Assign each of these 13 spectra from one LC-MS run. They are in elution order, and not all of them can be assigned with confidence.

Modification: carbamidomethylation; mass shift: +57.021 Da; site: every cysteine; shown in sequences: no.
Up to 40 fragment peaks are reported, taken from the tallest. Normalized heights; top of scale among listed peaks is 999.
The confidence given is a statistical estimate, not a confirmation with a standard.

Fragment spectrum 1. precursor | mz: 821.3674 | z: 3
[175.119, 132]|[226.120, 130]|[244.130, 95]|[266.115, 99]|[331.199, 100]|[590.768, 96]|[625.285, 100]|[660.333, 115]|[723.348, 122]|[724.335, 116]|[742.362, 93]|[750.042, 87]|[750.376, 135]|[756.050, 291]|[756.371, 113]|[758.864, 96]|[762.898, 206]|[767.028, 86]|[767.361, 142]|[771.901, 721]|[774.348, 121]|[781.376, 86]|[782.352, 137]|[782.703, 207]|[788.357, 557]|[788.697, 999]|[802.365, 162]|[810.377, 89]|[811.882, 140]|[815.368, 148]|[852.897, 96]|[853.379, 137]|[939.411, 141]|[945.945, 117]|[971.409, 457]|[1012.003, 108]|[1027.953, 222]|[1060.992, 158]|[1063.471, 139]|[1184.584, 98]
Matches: {"DKTESVTSGPLS[Phospho]PEGSPSKS[Phospho]PSK": "possible, 60%", "DKTESVTSGPLSPEGS[Phospho]PSKS[Phospho]PSK": "unlikely, 10%", "DKTESVTSGPLS[Phospho]PEGSPS[Phospho]KSPSK": "unlikely, 5%"}
The site of the modification is ambiguous.
Observed mass: 2461.080 Da
Assigned peaks (top candidate): 788.697 [p-H3PO4^3]; 802.365 [y16-H3PO4^2]; 1060.992 [y21-H3PO4^2]; 815.368 [p-H2O^3]; 226.120 [b2-H2O]; 774.348 [b15-H2O^2]; 945.945 [y19-H3PO4^2]; 331.199 [y3]; 625.285 [y12-H3PO4^2]; 1184.584 [b12-H3PO4]; 758.864 [y15-H3PO4^2]; 590.768 [y11^2]; 852.897 [y17-H3PO4^2]; 244.130 [b2]; 810.377 [y7]

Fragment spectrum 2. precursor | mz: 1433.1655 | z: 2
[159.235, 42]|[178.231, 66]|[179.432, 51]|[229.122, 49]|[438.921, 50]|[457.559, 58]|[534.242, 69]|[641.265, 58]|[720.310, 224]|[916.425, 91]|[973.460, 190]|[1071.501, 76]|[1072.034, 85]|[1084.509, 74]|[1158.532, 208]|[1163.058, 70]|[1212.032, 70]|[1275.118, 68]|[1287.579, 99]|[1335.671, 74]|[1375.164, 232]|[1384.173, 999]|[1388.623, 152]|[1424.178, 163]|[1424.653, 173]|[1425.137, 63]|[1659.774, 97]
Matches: {"LTVENS[Phospho]PKQETGITEGQGPVGEEEEK": "probable, 85%"}
Formula: C116H190N31O51P
Observed mass: 2864.316 Da
Assigned peaks: 1384.173 [p-H3PO4^2]; 720.310 [y6]; 1158.532 [y11]; 973.460 [y9]; 1424.653 [p-NH3^2]; 1424.178 [p-H2O^2]; 1388.623 [y13]; 1287.579 [y12]; 1659.774 [y16]; 916.425 [y8]; 1071.501 [y20^2]; 1163.058 [y22-H3PO4^2]; 1212.032 [y22^2]; 534.242 [y4]

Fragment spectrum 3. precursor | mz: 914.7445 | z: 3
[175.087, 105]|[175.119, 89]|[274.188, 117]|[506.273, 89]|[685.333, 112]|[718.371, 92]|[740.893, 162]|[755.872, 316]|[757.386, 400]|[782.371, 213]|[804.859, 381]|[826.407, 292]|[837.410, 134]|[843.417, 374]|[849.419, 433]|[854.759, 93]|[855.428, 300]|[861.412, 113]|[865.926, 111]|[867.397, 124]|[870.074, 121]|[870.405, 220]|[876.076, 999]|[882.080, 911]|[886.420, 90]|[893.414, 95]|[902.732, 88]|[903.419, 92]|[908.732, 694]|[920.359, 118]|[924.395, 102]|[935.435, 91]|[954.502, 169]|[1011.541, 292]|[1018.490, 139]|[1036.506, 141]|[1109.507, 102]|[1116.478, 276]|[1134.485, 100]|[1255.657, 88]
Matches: {"KS[Phospho]SSS[Phospho]VHLM[Oxidation]EPQTTVVHNATDGIK": "unlikely, 15%", "KS[Phospho]SS[Phospho]SVHLM[Oxidation]EPQTTVVHNATDGIK": "unlikely, 10%", "KS[Phospho]S[Phospho]SSVHLM[Oxidation]EPQTTVVHNATDGIK": "unlikely, 10%", "KSSS[Phospho]S[Phospho]VHLM[Oxidation]EPQTTVVHNATDGIK": "unlikely, 10%"}
The site of the modification is ambiguous.
Observed mass: 2741.212 Da
Assigned peaks (top candidate): 882.080 [p-H3PO4^3]; 908.732 [p-H2O^3]; 855.428 [y8]; 870.405 [y16-NH3^2]; 954.502 [y9]; 740.893 [y14^2]; 837.410 [y8-H2O]; 893.414 [p-CH4SO^3]; 718.371 [y7]; 1255.657 [y12]

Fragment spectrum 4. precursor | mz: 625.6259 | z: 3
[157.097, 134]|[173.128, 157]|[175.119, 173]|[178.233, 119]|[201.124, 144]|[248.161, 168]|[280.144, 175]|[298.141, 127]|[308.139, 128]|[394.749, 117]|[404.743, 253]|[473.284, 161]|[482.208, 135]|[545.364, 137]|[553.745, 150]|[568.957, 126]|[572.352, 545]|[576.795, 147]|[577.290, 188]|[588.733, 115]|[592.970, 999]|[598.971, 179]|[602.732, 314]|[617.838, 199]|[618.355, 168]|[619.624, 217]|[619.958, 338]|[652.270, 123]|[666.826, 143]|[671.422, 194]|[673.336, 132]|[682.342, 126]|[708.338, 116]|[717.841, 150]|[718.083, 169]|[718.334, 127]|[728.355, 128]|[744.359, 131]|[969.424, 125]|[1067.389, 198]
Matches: {"S[Phospho]RSNPGSWDHVVGQIR": "unlikely, 35%", "SRSNPGS[Phospho]WDHVVGQIR": "unlikely, 30%", "SRS[Phospho]NPGSWDHVVGQIR": "unlikely, 20%"}
The site of the modification is ambiguous.
Observed mass: 1873.856 Da
Assigned peaks (top candidate): 592.970 [p-H3PO4^3]; 572.352 [y5]; 619.958 [p-NH3^3]; 602.732 [b10^2]; 404.743 [y7^2]; 619.624 [p-H2O^3]; 1067.389 [b9]; 671.422 [y6]; 175.119 [y1]; 473.284 [y4]; 553.745 [b10-H3PO4^2]; 157.097 [int VG]; 969.424 [b9-H3PO4]; 652.270 [b11^2]

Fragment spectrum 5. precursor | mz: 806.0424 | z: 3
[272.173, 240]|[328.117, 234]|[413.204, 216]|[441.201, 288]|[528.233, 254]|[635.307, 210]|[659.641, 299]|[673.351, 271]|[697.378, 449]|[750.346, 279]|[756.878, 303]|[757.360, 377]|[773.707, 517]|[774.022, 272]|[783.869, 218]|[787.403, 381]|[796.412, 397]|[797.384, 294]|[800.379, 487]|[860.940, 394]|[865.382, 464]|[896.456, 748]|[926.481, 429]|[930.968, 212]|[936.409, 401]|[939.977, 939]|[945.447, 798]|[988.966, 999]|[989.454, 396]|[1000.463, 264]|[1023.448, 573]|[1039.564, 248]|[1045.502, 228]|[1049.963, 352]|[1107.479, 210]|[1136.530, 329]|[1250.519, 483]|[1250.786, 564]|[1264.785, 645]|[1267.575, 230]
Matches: {"GEPDPERSSPPMLSADDAEYPR": "probable, 90%"}
Formula: C101H154N28O39S
Observed mass: 2415.105 Da
Assigned peaks: 1023.448 [y9]; 1250.519 [y11-NH3]; 865.382 [y7]; 936.409 [y8]; 1136.530 [y10]; 750.346 [y6]; 1000.463 [y18-H2O^2]; 272.173 [y2]; 1267.575 [y11]; 635.307 [y5]

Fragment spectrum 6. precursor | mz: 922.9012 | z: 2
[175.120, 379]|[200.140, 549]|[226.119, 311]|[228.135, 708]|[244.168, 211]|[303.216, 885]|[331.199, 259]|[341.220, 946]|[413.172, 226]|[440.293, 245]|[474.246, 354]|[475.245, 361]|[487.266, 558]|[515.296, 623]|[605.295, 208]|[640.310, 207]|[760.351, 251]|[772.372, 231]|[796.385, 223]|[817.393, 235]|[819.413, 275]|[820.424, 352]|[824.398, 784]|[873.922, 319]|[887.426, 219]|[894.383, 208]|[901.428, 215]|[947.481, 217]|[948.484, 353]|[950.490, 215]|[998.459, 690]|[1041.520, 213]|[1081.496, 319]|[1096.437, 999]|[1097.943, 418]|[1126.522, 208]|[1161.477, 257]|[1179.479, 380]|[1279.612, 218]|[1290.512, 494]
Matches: {"NILVQT[Phospho]PESES[Phospho]PQSR": "probable, 85%", "NILVQT[Phospho]PES[Phospho]ESPQSR": "unlikely, 10%"}
The site of the modification is ambiguous.
Formula: C70H119N21O33P2
Observed mass: 1843.788 Da
Assigned peaks (top candidate): 1096.437 [y9]; 341.220 [b3]; 228.135 [b2]; 998.459 [y9-H3PO4]; 487.266 [y4]; 200.140 [a2]; 1179.479 [y10-H3PO4]; 175.120 [y1]; 226.119 [int PQ]; 760.351 [y13-H3PO4^2]; 440.293 [b4]

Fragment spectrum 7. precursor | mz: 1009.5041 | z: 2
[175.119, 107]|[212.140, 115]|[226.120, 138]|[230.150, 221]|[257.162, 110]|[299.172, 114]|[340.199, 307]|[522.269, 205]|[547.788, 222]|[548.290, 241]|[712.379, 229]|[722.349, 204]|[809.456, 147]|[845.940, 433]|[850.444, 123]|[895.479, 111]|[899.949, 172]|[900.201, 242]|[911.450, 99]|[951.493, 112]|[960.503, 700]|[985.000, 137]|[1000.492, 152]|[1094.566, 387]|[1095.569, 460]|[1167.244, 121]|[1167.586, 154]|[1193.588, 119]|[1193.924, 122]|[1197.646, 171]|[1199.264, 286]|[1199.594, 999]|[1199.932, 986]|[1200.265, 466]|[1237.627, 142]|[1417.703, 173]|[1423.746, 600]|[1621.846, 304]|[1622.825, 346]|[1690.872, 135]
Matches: {"TKS[Phospho]PTPESSTIASYVTLR": "probable, 90%"}
Formula: C84H141N22O33P
Observed mass: 2016.994 Da
Assigned peaks: 960.503 [p-H3PO4^2]; 1423.746 [y13]; 845.940 [y16-H3PO4^2]; 1621.846 [y15]; 712.379 [y13^2]; 230.150 [b2]; 1197.646 [y11]; 1000.492 [p-H2O^2]; 809.456 [y7]; 1690.872 [y16-H3PO4]; 212.140 [b2-H2O]; 299.172 [b3-H3PO4]; 175.119 [y1]

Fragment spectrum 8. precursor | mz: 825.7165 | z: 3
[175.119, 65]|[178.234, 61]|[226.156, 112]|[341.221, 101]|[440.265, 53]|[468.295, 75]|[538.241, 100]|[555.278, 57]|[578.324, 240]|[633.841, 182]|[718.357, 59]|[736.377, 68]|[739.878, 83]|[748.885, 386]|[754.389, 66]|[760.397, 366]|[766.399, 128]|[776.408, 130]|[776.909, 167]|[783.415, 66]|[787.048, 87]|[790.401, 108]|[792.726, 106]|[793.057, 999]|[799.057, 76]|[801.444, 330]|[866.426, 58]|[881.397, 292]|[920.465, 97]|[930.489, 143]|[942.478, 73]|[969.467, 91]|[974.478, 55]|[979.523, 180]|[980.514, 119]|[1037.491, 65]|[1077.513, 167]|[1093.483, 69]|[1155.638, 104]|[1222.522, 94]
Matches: {"TIRS[Phospho]PYT[Phospho]PDEPKEPIWVMR": "probable, 85%", "T[Phospho]IRSPYT[Phospho]PDEPKEPIWVMR": "unlikely, 5%"}
The site of the modification is ambiguous.
Formula: C105H165N27O36P2S
Observed mass: 2474.128 Da
Assigned peaks (top candidate): 793.057 [p-H3PO4^3]; 748.885 [y12^2]; 801.444 [y6]; 881.397 [b7-H3PO4]; 578.324 [y9^2]; 633.841 [y10-H2O^2]; 930.489 [y7]; 226.156 [int PK]; 790.401 [y13-H3PO4^2]; 1155.638 [y9]; 538.241 [b4]; 920.465 [y15-H3PO4^2]; 1222.522 [b10-H3PO4]; 739.878 [y12-H2O^2]; 1093.483 [b9-H3PO4]; 175.119 [y1]; 440.265 [b4-H3PO4]

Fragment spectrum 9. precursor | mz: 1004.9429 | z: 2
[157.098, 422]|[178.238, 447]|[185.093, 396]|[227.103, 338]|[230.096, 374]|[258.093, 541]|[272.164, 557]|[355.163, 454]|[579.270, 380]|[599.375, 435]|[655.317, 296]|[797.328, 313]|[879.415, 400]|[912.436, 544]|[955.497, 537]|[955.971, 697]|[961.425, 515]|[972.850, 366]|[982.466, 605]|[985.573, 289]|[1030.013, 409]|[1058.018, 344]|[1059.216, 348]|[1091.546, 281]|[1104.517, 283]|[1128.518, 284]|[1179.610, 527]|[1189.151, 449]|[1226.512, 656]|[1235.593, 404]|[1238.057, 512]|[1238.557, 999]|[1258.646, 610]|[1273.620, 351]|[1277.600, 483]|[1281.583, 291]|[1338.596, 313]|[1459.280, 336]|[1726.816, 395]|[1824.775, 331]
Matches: {"SPPEMLES[Phospho]DCPSPLELK": "possible, 55%", "SPPEMLESDCPS[Phospho]PLELK": "unlikely, 35%"}
The site of the modification is ambiguous.
Observed mass: 2007.871 Da
Assigned peaks (top candidate): 912.436 [y16-H3PO4^2]; 961.425 [y16^2]; 599.375 [y5]; 157.098 [a2]; 185.093 [b2]; 1726.816 [y15-H3PO4]; 1824.775 [y15]; 655.317 [b6]

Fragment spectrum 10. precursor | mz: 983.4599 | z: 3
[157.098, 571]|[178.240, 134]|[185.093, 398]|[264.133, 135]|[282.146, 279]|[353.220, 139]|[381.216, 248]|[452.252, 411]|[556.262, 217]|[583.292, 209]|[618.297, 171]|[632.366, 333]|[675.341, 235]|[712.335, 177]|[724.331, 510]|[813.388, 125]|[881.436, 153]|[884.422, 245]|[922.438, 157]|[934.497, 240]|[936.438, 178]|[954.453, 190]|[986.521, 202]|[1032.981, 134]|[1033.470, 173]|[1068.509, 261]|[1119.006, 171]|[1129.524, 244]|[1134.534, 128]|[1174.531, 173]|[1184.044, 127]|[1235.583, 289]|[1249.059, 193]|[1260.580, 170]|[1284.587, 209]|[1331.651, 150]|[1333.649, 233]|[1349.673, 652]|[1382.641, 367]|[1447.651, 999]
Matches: {"SPPVAMETASTGMAAVPDALDHS[Phospho]PSSTLK": "probable, 85%"}
Formula: C121H199N32O47PS2
Observed mass: 2947.358 Da
Assigned peaks: 1447.651 [y13]; 1349.673 [y13-H3PO4]; 157.098 [a2]; 724.331 [y13^2]; 452.252 [b5]; 185.093 [b2]; 1382.641 [y27^2]; 632.366 [y6]; 1235.583 [y11]; 282.146 [b3]; 1068.509 [y21^2]; 381.216 [b4]; 884.422 [b9]; 1129.524 [b12]; 675.341 [y13-H3PO4^2]; 1333.649 [y27-H3PO4^2]; 583.292 [b6]; 1284.587 [y25^2]; 1249.059 [y24^2]; 712.335 [b7]; 1174.531 [y23-H2O^2]; 1119.006 [y22^2]; 618.297 [y11^2]; 1260.580 [b13]; 353.220 [a4]; 264.133 [b3-H2O]; 1032.981 [y20^2]; 1134.534 [y23-H3PO4^2]; 813.388 [b8]

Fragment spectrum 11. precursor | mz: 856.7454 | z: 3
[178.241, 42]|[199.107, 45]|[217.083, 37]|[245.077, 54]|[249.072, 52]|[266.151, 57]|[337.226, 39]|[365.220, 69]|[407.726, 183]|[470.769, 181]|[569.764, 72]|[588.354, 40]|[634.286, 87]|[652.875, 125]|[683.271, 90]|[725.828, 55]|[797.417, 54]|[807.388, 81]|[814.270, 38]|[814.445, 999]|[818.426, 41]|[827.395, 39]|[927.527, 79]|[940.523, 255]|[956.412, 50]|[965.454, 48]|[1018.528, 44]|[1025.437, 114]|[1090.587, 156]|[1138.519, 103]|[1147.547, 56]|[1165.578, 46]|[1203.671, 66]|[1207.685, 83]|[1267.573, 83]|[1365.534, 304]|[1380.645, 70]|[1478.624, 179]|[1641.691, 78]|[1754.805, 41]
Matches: {"[Gln->pyro-Glu]-QNSATERADS[Phospho]IEIYIPEAQTRL": "probable, 85%"}
Formula: C106H171N30O42P
Observed mass: 2567.214 Da
Assigned peaks: 814.445 [y7]; 1365.534 [b12]; 407.726 [y7^2]; 1478.624 [b13]; 1090.587 [y9]; 1025.437 [b10-H3PO4]; 1138.519 [b11-H3PO4]; 683.271 [b12^2]; 634.286 [b12-H3PO4^2]; 1267.573 [b12-H3PO4]; 927.527 [y8]; 1641.691 [b14]; 569.764 [b11-H3PO4^2]; 1380.645 [b13-H3PO4]; 1203.671 [y10]; 797.417 [y7-NH3]; 956.412 [b9]; 588.354 [y5]

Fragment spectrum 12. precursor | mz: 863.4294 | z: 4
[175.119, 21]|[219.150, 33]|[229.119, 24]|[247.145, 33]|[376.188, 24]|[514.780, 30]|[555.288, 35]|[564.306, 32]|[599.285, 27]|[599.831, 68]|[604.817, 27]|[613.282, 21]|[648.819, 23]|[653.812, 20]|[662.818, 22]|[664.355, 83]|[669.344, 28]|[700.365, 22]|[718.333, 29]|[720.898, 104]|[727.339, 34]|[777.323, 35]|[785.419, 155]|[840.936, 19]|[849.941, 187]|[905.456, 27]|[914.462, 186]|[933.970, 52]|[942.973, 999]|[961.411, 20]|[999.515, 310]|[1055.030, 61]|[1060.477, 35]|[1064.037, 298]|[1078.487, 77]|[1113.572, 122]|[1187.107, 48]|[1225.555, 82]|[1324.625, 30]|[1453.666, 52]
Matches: {"AEKTS[Phospho]PTPSVFVELGEEELEAVTARPEAVER": "likely, 75%", "AEKT[Phospho]SPTPSVFVELGEEELEAVTARPEAVER": "unlikely, 10%", "AEKTSPT[Phospho]PSVFVELGEEELEAVTARPEAVER": "unlikely, 10%"}
The site of the modification is ambiguous.
Observed mass: 3449.688 Da
Assigned peaks (top candidate): 942.973 [y17^2]; 999.515 [y18^2]; 1064.037 [y19^2]; 849.941 [y15^2]; 914.462 [y16^2]; 785.419 [y14^2]; 1113.572 [y20^2]; 720.898 [y13^2]; 664.355 [y12^2]; 1225.555 [b11]; 1078.487 [b10]; 599.831 [y11^2]; 1055.030 [y19-H2O^2]; 933.970 [y17-H2O^2]; 1453.666 [b13]; 1187.107 [y21^2]; 777.323 [b7-H2O]; 1060.477 [b10-H2O]; 727.339 [b13^2]; 219.150 [int VF-CO]; 247.145 [int VF]; 1324.625 [b12]; 514.780 [y9^2]; 718.333 [b13-H2O^2]; 905.456 [y16-H2O^2]; 229.119 [int VE]; 376.188 [int FVE]; 700.365 [y6]; 662.818 [b12^2]; 175.119 [y1]; 613.282 [b11^2]; 961.411 [b9-H2O]; 653.812 [b12-H2O^2]; 840.936 [y15-H2O^2]

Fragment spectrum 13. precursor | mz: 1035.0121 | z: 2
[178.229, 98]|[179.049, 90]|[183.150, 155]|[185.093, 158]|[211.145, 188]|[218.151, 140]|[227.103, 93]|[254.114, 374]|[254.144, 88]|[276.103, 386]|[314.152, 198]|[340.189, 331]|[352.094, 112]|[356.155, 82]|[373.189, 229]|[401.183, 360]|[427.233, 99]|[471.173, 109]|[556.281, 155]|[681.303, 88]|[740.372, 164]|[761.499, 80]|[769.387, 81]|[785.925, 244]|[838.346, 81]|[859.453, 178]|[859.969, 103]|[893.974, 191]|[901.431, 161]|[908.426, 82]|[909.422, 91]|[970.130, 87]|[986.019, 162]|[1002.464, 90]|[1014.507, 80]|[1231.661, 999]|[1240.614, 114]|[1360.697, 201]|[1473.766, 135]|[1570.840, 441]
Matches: {"SPS[Phospho]FPLEPEDEVFLAIAK": "likely, 80%", "S[Phospho]PSFPLEPEDEVFLAIAK": "unlikely, 10%"}
The site of the modification is ambiguous.
Observed mass: 2068.010 Da
Assigned peaks (top candidate): 1231.661 [y11]; 1570.840 [y14]; 254.114 [b3-H3PO4]; 401.183 [b4-H3PO4]; 340.189 [int PLE]; 785.925 [y14^2]; 1360.697 [y12]; 893.974 [y16-H3PO4^2]; 211.145 [int PL]; 859.453 [y15^2]; 740.372 [b7-H3PO4]; 986.019 [p-H3PO4^2]; 185.093 [b2]; 183.150 [int PL-CO]; 218.151 [y2]; 1473.766 [y13]; 352.094 [b3]; 471.173 [int EPED]; 227.103 [int EP]; 838.346 [b7]; 761.499 [y7]

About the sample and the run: Source species: Mus musculus. Conditions of this sample: strain: C57; material: sensorimotor cortex homogenate; treatment: alpha-synuclein preformed fibrils; time: 3 months post-injection; extract: phosphopeptide enrichment (PolyMAC). The peptides come from proteins digested with trypsin. MS instrument: Orbitrap Fusion Lumos | fragmentation: HCD.